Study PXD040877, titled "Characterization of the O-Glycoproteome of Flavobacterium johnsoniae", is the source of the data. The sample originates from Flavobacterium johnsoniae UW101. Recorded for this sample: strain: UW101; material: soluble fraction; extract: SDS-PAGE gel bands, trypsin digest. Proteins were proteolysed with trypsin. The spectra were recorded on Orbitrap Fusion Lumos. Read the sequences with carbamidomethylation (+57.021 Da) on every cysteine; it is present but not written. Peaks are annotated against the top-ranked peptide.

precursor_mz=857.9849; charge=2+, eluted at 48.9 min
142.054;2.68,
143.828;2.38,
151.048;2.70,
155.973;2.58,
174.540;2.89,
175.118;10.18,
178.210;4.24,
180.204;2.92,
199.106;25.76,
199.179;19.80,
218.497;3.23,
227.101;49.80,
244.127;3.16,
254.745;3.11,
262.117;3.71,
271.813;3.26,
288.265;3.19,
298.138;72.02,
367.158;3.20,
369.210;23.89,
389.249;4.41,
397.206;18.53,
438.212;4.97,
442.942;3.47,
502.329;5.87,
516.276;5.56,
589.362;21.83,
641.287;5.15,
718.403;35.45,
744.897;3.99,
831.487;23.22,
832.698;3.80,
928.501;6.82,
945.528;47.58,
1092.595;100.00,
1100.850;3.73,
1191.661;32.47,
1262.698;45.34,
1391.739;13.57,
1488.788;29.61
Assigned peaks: 175.118: y1 +R | 389.249: y3 +IT | 502.329: y4 +L | 589.362: y5 +S | 718.403: y6 +E | 831.487: y7 +I | 945.528: y8 +N | 1092.595: y9 +F | 1191.661: y10 +V | 1262.698: y11 +A | 1391.739: y12 +E | 1488.788: y13 +P | 744.897: y13++ | 928.501: y8-NH3 | 199.179: a2 | 199.106: int(PE-CO) | 227.101: int(PE) | 262.117: int(FN) | 298.138: int(PEA) | 397.206: int(PEAV)
Matches:
1. LIPEAVFNIESLITR (99%)
Modified residues: none | Theoretical neutral mass: 1713.9665 Da | Error: -6.6 ppm | Share of listed intensity explained: 86% | Backbone bonds with an ion: 12 of 14 | Protein's organism: Flavobacterium johnsoniae | Residues whose order the peaks leave open: I13-T14